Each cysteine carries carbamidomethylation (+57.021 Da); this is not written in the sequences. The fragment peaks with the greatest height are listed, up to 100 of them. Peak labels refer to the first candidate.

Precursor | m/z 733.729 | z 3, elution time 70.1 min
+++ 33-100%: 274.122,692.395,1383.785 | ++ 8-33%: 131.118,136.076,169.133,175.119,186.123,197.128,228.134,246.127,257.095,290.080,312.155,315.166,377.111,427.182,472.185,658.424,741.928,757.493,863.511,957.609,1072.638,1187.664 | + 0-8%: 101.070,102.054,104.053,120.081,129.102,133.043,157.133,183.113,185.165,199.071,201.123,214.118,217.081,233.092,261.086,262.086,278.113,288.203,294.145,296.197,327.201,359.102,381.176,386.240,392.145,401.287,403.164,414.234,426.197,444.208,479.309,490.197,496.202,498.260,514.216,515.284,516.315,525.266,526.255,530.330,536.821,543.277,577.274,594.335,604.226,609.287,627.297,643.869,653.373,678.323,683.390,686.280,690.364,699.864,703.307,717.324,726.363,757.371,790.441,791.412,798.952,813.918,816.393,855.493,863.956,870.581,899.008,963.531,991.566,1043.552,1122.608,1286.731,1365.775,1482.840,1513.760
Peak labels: 175.119 = y(1) +R | 288.203 = y(2) +I | 401.287 = y(3) +L | 530.330 = y(4) +E | 658.424 = y(5) +K | 757.493 = y(6) +V | 870.581 = y(7) +L | 957.609 = y(8) +S | 479.309 = y(8)²⁺ | 1072.638 = y(9) +D | 536.821 = y(9)²⁺ | 1187.664 = y(10) +D | 594.335 = y(10)²⁺ | 1286.731 = y(11) +V | 643.869 = y(11)²⁺ | 1383.785 = y(12) +P | 692.395 = y(12)²⁺ | 1482.840 = y(13) +V | 741.928 = y(13)²⁺ | 798.952 = y(14)²⁺ +N | 855.493 = y(15)²⁺ +L | 899.008 = y(16)²⁺ +S | 963.531 = y(17)²⁺ +E | 1043.552 = y(18)²⁺ +C | 274.122 = b(2) +IC | 403.164 = b(3) +E | 490.197 = b(4) +S | 717.324 = b(6) +LN | 816.393 = b(7) +V | 1365.775 = y(12)-H2O | 683.390 = y(12)-H2O²⁺ | 790.441 = y(14)-NH3²⁺ | 472.185 = b(4)-H2O | 246.127 = a(2) | 169.133 = int VP-CO | 183.113 = int SL-H2O | 186.123 = int NV-CO | 197.128 = int VP | 199.071 = int ES-H2O | 201.123 = int SL | 214.118 = int NV | 217.081 = int ES | 228.134 = int LN | 262.086 = int CE-CO | 290.080 = int CE | 296.197 = int VPV | 312.155 = int PVD | 315.166 = int SLN | 327.201 = int LNV | 359.102 = int CES-H2O | 377.111 = int CES | 414.234 = int SLNV | 427.182 = int PVDD | 444.208 = int ESLN | 514.216 = int PVDDS | 627.297 = int PVDDSL | 102.054 = imm(E) | 133.043 = imm(C(cam))
Match: ICESLNVPVDDSLVKELIR
Confidence: 0.99
Lower-ranked matches: none
Modified residues: only the fixed ones
Formula: C95H163N25O32S
Calculated monoisotopic mass: 2198.1617 Da
Explained intensity: 75%
Bond coverage: 18 of 18
Species: Homo sapiens
Precursor neutral mass: 2198.165 Da
Order not fixed by the main ion series: none

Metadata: Organism(s): Homo sapiens. Sample details: material: ejaculated spermatozoa. Digestion enzyme: trypsin. Frag. method: HCD.